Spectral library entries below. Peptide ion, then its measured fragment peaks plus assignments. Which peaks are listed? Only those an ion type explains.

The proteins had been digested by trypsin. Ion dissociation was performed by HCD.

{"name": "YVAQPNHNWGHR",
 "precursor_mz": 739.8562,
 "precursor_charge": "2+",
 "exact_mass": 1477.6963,
 "peaks": [[110.07, 0.153, "Imm-H"], [136.08, 0.431, "Imm-Y"], [175.12, 0.221, "y1+"], [200.10, 0.120, "int(AQ)"], [235.14, 0.743, "a2+"], [263.14, 0.598, "b2+"], [334.18, 0.191, "b3+"], [369.20, 0.092, "y3+"], [500.73, 0.107, "y8-NH3++"], [509.24, 0.239, "y8++"], [555.28, 0.103, "y4+"], [564.76, 0.187, "y9-NH3++"], [608.79, 0.104, "y10++"], [669.32, 0.113, "y5+"], [806.38, 0.083, "y6+"], [1000.46, 0.124, "y8-NH3+"], [1017.48, 1.000, "y8+"], [1216.56, 0.198, "y10+"]]}
Certainty: 99%